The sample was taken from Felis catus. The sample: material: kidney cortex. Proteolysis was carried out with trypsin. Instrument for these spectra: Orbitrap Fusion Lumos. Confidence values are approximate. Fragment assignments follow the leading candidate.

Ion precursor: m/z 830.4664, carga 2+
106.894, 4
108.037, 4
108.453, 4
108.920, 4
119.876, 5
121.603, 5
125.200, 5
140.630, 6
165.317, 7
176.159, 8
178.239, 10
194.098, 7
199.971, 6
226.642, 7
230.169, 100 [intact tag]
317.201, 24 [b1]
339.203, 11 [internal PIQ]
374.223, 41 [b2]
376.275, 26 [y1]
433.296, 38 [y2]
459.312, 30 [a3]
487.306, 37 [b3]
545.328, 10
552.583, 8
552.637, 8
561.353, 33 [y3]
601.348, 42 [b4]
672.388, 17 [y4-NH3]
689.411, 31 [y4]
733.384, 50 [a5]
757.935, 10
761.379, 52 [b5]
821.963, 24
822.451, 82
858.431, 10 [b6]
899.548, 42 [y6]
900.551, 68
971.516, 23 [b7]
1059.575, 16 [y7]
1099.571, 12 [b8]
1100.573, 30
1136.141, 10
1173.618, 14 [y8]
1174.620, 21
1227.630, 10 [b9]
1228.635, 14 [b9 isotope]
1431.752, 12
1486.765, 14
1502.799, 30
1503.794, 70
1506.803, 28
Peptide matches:
1. [TMT6plex]-SGINC[Carbamidomethyl]PIQQGK[TMT6plex], very strong, 99%
Mods: a TMT 6/10/11-plex tag on the N-terminus, carbamidomethylation on C5 and a TMT 6/10/11-plex tag on K11 | Elemental formula: C65[13C]8H124N18[15N]2O21S | Precursor mass error: +0.2 ppm | Matched intensity: 57% | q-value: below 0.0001 | From protein: NPC intracellular cholesterol transporter 2 (NPC2, M3X1L5) | Location: 95-105 | Measured neutral mass: 1658.918 Da | Order not shown by the fragments: none